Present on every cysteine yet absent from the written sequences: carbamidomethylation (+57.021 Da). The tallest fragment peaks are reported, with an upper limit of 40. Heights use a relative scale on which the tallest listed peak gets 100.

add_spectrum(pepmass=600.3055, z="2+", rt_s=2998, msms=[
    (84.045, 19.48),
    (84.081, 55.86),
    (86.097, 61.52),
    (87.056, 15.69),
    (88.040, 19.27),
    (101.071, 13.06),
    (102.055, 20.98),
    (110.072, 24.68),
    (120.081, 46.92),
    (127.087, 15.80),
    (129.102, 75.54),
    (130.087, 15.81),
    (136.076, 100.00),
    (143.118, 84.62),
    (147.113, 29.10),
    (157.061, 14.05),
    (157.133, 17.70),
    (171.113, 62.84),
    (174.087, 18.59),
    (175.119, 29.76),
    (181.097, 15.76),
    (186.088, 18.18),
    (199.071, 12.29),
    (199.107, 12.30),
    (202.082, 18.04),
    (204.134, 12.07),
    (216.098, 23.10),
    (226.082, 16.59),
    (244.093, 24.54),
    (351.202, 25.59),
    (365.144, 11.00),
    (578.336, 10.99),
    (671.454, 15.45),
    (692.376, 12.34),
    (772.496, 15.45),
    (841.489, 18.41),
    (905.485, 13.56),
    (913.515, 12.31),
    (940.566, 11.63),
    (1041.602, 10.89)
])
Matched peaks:
- y1 +K, 147.113
- y2 +G, 204.134
- y3 +F, 351.202
- b2 +NE, 244.093
- y1-18, 129.102
- y1-17, 130.087
- b2-18, 226.082
- a1, 87.056
- a2, 216.098
- Imm-E-18, 84.045
- Imm-K-17, 84.081
- Imm-L/I, 86.097
- Imm-E, 102.055
- Imm-F, 120.081
- Imm-Y, 136.076
Possible peptides:
1. NESYALK[+43.0058]FGK | doubtful
2. [+43.0058]-NESYALKFGK | doubtful

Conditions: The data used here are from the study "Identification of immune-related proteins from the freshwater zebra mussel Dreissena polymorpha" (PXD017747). Taxon: Dreissena polymorpha. Protein cleavage by trypsin. MS instrument: Q Exactive HF.